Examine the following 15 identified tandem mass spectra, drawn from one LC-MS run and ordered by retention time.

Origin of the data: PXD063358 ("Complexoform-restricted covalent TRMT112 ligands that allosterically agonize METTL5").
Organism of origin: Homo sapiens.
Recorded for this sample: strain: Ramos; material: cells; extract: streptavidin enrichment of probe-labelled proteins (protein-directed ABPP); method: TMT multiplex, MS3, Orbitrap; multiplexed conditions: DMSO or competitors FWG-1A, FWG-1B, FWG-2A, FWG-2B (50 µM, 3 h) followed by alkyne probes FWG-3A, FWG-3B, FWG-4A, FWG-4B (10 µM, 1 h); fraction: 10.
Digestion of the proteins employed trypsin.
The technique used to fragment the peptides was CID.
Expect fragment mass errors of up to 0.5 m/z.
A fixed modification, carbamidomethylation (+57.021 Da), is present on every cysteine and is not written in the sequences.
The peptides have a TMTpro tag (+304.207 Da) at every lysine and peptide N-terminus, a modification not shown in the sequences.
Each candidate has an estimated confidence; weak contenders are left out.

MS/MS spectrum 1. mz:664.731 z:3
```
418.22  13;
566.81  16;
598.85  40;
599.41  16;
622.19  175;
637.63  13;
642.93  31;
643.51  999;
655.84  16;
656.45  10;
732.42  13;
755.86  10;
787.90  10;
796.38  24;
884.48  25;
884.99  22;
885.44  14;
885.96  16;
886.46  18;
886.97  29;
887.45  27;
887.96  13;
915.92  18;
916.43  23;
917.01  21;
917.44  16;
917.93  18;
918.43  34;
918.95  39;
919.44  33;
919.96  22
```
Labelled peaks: [(598.85, "b5^2"), (796.38, "y4")]
Leading candidate: IQAM(+15.99)KPM(+15.99)TK (0.90)
Measured neutral mass: 1991.171 Da

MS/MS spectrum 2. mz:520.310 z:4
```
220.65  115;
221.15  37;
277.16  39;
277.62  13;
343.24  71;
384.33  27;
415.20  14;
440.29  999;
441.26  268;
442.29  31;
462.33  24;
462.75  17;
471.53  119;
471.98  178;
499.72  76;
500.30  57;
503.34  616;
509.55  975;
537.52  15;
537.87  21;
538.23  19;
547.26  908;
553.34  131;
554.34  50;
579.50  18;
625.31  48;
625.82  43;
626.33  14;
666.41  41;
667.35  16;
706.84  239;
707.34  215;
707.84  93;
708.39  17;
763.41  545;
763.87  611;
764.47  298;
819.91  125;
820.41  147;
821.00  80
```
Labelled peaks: [(220.65, "y4^2"), (277.16, "y5^2"), (343.24, "y3"), (440.29, "y4"), (441.26, "y4 M+1"), (471.98, "b10^3"), (509.55, "b11^3"), (547.26, "b12^3"), (553.34, "y5"), (554.34, "y5 M+1"), (625.31, "b9^2"), (666.41, "y6"), (667.35, "y6 M+1"), (706.84, "b10^2"), (763.87, "b11^2"), (820.41, "b12^2")]
Leading candidate: GVALHRPDVYLLPPAR (0.90)
Measured neutral mass: 2077.211 Da

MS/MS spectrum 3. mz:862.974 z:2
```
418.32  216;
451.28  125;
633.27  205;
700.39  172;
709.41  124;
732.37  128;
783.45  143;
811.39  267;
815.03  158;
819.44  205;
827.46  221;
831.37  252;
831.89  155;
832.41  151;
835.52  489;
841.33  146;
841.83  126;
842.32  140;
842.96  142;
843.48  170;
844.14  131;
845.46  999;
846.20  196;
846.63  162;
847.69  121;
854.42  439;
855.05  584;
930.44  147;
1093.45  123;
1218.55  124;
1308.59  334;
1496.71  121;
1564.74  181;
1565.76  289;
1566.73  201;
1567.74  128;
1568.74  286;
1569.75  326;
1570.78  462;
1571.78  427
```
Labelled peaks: [(418.32, "b1"), (451.28, "y1"), (709.41, "y4")]
Leading candidate: LGSGYFSSNGK (0.90)
Measured neutral mass: 1723.933 Da

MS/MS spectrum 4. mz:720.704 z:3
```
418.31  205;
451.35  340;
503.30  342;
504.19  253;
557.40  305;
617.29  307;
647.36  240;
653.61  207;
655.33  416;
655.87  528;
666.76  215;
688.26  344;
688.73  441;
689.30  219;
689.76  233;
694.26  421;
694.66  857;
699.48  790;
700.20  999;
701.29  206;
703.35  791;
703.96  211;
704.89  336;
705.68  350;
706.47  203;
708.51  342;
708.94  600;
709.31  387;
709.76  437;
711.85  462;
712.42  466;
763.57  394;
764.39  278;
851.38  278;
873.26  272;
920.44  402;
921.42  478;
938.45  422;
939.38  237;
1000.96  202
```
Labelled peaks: [(418.31, "b1"), (503.30, "y4"), (617.29, "y5"), (647.36, "b3"), (655.33, "b9^2"), (851.38, "y7"), (873.26, "b13^2"), (920.44, "b5"), (938.45, "y8"), (939.38, "y8 M+1")]
Leading candidate: LTQSWSSQSSFNSLQR (0.99)
Measured neutral mass: 2159.090 Da

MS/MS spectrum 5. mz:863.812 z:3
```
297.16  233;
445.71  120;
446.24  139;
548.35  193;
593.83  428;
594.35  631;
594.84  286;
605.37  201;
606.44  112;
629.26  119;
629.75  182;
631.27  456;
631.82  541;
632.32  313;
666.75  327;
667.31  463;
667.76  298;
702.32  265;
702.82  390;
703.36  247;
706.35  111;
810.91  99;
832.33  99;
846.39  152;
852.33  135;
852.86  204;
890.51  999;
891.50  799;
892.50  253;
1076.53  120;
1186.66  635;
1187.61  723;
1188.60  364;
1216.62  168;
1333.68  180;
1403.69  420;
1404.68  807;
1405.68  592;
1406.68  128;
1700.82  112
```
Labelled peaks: [(446.24, "y6^2"), (548.35, "y2"), (593.83, "y9^2"), (605.37, "y3"), (629.75, "y10^2"), (667.31, "b10^2"), (702.82, "b11^2"), (706.35, "b3 or y4"), (890.51, "y6"), (1076.53, "b7"), (1186.66, "y9"), (1403.69, "b11")]
Leading candidate: WTNLGTVNAAAPAQPSTGPK (0.90)
Measured neutral mass: 2588.414 Da

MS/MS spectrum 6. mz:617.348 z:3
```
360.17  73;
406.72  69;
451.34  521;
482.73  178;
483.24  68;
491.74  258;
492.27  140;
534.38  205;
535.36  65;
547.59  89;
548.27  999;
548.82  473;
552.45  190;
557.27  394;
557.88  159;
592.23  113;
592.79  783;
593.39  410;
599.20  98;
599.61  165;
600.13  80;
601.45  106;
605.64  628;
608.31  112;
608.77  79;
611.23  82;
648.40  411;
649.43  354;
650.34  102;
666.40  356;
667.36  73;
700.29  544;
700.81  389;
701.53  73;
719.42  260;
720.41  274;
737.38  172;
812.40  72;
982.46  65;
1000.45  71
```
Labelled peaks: [(406.72, "b4^2"), (451.34, "y1"), (491.74, "b6-18^2"), (534.38, "y2-18"), (548.27, "b7-18^2"), (552.45, "y2"), (557.27, "b7^2"), (592.79, "b8^2"), (666.40, "y3"), (667.36, "y3 M+1"), (700.29, "b10^2"), (719.42, "y4-18"), (720.41, "y4-17"), (737.38, "y4"), (812.40, "b4"), (982.46, "b6-18"), (1000.45, "b6")]
Leading candidate: SFCISTLANTK (0.99)
Measured neutral mass: 1849.022 Da

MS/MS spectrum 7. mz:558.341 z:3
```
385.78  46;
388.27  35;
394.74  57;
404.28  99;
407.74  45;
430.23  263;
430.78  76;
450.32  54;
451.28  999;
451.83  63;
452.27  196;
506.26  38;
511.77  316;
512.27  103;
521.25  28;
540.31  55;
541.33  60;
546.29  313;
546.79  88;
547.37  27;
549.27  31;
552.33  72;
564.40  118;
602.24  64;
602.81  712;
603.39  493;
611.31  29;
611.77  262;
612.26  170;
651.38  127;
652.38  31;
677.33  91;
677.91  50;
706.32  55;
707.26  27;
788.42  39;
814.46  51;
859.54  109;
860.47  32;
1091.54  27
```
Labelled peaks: [(385.78, "b5-18^2"), (394.74, "b5^2"), (404.28, "b1"), (407.74, "y4^2"), (430.23, "b6^2"), (451.28, "y1"), (511.77, "b7^2"), (546.29, "b8-18^2 or y2-18"), (564.40, "y2"), (602.81, "b9-18^2"), (611.77, "b9^2"), (651.38, "y3"), (652.38, "y3 M+1"), (788.42, "b5"), (814.46, "y4"), (859.54, "b6"), (860.47, "b6 M+1")]
Leading candidate: VPSSLAYSLK (0.99)
Measured neutral mass: 1672.001 Da

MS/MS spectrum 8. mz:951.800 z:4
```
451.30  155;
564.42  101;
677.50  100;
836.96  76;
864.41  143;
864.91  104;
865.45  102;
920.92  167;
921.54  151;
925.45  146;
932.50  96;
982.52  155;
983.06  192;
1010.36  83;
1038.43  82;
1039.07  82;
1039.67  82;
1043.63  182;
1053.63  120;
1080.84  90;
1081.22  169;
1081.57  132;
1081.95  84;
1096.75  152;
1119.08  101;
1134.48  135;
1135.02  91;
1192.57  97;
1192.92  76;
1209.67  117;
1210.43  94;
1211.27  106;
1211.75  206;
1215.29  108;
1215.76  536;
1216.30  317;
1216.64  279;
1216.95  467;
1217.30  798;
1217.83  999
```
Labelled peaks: [(451.30, "y1"), (564.42, "y2"), (677.50, "y3"), (864.41, "b9^2"), (920.92, "b10^2"), (983.06, "y15^2"), (1010.36, "b21^3"), (1038.43, "b12^2"), (1039.07, "y16^2"), (1053.63, "y22^3"), (1081.22, "b23^3"), (1134.48, "y24^3"), (1217.30, "y19^2")]
Leading candidate: VNEYKENQNIAYVSLRPAQTTVLIK (0.90)
Measured neutral mass: 3803.171 Da

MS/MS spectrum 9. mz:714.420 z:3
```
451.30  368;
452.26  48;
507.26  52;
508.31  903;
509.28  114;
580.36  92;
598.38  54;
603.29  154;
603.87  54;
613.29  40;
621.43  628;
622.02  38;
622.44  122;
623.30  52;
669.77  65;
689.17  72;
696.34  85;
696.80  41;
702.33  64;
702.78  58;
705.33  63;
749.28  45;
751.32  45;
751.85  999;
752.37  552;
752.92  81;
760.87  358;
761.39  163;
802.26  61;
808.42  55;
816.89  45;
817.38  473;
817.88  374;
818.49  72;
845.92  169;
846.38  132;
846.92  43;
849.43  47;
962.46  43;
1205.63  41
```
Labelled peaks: [(451.30, "y1"), (452.26, "y1 M+1"), (508.31, "y2"), (509.28, "y2 M+1"), (603.29, "b3 or b9^2"), (621.43, "y3"), (696.34, "y11^2"), (751.85, "b12-18^2"), (760.87, "b12^2"), (808.42, "b13-18^2"), (817.38, "b13^2"), (845.92, "b14^2"), (849.43, "b5"), (962.46, "b6"), (1205.63, "b9")]
Leading candidate: LGQM(+15.99)VLSGVDTVLGK (0.99)
Measured neutral mass: 2140.238 Da

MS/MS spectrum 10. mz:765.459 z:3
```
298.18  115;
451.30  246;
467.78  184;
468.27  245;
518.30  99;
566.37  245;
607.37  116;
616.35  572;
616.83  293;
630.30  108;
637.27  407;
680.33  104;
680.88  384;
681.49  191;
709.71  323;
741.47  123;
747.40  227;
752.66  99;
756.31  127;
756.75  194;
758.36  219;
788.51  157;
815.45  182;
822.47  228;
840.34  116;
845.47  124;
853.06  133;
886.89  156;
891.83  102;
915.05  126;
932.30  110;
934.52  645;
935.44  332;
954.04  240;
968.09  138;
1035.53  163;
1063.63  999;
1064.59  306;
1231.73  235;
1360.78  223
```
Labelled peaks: [(451.30, "y1"), (467.78, "y6^2"), (518.30, "y7^2"), (566.37, "y2"), (607.37, "y9-18^2"), (616.35, "y9^2"), (630.30, "b9^2"), (637.27, "y3"), (680.33, "y10^2"), (822.47, "b5"), (934.52, "y6"), (935.44, "y6 M+1"), (1035.53, "y7"), (1063.63, "b7"), (1064.59, "b7 M+1"), (1231.73, "y9"), (1360.78, "b10")]
Leading candidate: VFGTLLQPVTPSLADK (0.99)
Measured neutral mass: 2293.355 Da

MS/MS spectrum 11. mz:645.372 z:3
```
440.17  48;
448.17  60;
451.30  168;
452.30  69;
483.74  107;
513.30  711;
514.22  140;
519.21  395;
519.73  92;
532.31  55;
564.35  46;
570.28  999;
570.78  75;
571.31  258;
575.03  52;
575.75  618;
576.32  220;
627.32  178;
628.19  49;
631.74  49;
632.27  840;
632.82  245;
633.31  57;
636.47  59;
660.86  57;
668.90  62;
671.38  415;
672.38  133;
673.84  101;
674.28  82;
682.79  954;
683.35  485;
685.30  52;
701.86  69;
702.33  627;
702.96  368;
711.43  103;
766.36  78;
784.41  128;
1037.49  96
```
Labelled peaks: [(483.74, "b6^2"), (513.30, "y4"), (514.22, "y4 M+1"), (519.21, "b7^2"), (570.28, "y5"), (575.75, "b8^2"), (632.27, "b9^2"), (671.38, "y6"), (672.38, "y6 M+1"), (673.84, "b10-18^2"), (682.79, "b10^2"), (702.33, "b11-18^2"), (711.43, "b11^2"), (784.41, "y7"), (1037.49, "b7")]
Leading candidate: LQSDFAALLTGPLQR (0.90)
Measured neutral mass: 1933.094 Da

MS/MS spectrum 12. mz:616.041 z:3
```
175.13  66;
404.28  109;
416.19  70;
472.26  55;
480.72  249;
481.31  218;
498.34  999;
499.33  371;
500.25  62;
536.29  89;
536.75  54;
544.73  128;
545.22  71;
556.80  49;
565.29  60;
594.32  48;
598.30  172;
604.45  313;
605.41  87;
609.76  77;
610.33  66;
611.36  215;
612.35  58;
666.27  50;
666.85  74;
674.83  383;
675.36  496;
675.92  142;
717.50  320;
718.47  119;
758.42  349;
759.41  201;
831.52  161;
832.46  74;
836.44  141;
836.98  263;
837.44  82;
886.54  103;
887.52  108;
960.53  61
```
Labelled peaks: [(175.13, "y1"), (404.28, "b1"), (480.72, "b6^2"), (498.34, "y4"), (499.33, "y4 M+1"), (536.29, "b7-18^2 or b7-17^2"), (544.73, "b7^2"), (565.29, "y9^2"), (594.32, "y5-17"), (604.45, "b3"), (605.41, "b3 M+1"), (611.36, "y5"), (612.35, "y5 M+1"), (675.36, "b9^2"), (717.50, "b4"), (718.47, "b4 M+1"), (758.42, "y6"), (759.41, "y6 M+1"), (831.52, "b5"), (832.46, "b5 M+1"), (836.98, "b12^2"), (886.54, "y7"), (960.53, "b6")]
Leading candidate: VSLLNEQFLPLIR (0.99)
Measured neutral mass: 1845.101 Da

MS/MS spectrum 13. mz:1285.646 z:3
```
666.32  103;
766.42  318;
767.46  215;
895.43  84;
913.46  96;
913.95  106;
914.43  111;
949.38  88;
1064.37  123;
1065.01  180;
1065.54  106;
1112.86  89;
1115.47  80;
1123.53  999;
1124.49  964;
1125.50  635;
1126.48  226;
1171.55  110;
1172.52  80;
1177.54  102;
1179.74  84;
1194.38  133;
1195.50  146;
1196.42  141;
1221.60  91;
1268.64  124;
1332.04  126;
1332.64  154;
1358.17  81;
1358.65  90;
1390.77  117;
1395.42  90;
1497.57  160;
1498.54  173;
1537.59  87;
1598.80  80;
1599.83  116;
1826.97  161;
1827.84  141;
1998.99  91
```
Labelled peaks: [(666.32, "y5"), (766.42, "b4"), (895.43, "y7"), (913.46, "b14^2"), (1065.01, "y19^2"), (1115.47, "b18-17^2"), (1123.53, "y9"), (1177.54, "y10-17"), (1194.38, "y10"), (1221.60, "b20-18^2"), (1395.42, "y12"), (1598.80, "b12")]
Leading candidate: GQLYPFSLSSDVQVATFTLTNSAPMTQSFQER (0.90)
Measured neutral mass: 3853.916 Da

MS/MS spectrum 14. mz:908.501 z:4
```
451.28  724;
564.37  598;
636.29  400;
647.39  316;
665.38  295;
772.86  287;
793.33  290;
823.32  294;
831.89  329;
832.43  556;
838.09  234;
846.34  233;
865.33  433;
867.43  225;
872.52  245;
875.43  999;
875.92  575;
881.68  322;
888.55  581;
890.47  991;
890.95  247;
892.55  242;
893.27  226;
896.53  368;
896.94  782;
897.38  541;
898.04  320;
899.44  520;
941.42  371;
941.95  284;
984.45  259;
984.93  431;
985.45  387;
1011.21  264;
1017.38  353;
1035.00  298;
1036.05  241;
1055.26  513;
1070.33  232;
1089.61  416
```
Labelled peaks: [(451.28, "y1"), (564.37, "y2"), (665.38, "y3"), (793.33, "y4"), (832.43, "b14^2"), (941.42, "b16^2"), (984.45, "y15^2"), (985.45, "b17^2"), (1035.00, "y16^2"), (1089.61, "b8")]
Leading candidate: ASGSLQQLSLDSATFASPQDFGLVLQTLK (0.90)
Measured neutral mass: 3629.975 Da

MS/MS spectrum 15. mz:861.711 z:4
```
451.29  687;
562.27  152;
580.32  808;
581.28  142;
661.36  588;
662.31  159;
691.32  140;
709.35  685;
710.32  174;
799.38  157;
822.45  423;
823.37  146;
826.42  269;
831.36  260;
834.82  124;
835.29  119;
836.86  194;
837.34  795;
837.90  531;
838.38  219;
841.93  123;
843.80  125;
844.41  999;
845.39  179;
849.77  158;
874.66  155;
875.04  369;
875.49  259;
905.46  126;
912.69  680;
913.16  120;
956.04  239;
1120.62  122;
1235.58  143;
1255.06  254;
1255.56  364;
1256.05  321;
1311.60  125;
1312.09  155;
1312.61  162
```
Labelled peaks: [(451.29, "y1"), (562.27, "y2-18"), (580.32, "y2"), (581.28, "y2 M+1"), (661.36, "b3"), (662.31, "b3 M+1"), (691.32, "y3-18"), (709.35, "y3"), (710.32, "y3 M+1"), (822.45, "y4"), (823.37, "y4 M+1"), (837.90, "b12^2"), (905.46, "b5"), (1120.62, "b7"), (1235.58, "b8"), (1255.56, "b19^2"), (1312.09, "b20^2")]
Leading candidate: DIQPFSQDPTQLAEM(+15.99)IFNLLLEEK (0.90)
Measured neutral mass: 3442.815 Da